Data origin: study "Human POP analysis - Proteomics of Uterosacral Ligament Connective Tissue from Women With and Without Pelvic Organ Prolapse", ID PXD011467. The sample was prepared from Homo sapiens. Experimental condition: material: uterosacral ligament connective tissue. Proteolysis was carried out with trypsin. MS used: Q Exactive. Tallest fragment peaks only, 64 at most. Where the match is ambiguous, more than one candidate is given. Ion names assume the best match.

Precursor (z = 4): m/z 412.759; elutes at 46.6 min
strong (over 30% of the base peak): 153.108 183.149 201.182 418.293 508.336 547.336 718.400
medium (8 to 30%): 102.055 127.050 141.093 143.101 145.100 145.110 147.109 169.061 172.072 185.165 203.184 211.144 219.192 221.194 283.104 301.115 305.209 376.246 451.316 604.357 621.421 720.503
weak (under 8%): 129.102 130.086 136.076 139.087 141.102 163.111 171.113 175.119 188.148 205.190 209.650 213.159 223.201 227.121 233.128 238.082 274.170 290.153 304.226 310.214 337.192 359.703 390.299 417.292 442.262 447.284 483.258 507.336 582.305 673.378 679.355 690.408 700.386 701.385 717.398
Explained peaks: y1 +K(+304.21) = 451.316 | y2 +G = 508.336 | y3 +L = 621.421 | y5++ +IV = 417.292 | b1 +(+304.21)-L = 418.293 | b2 +E = 547.336 | b3 +G = 604.357 | b4 +N = 718.400 | b4-H2O = 700.386 | a1 = 390.299 | a4 = 690.408 | int(EGN-H2O) = 283.104 | int(EGN) = 301.115 | int(PIV) = 310.214 | immonium E = 102.055 | cleaved tag = 305.209
First choice: (+304.21)-LEGNPIVLGK(+304.21)
How sure: 99%
Other candidates: none close
Modifications: an iTRAQ 8-plex tag on the N-terminus and an iTRAQ 8-plex tag on K10
Chemical formula: C61[13C]14H130N18[15N]2O20
Explained intensity: 44%
From protein: Mimecan (OGN, P20774)
Position in protein: 272-281
Taxon: Homo sapiens
Order not shown by the fragments: I6-V7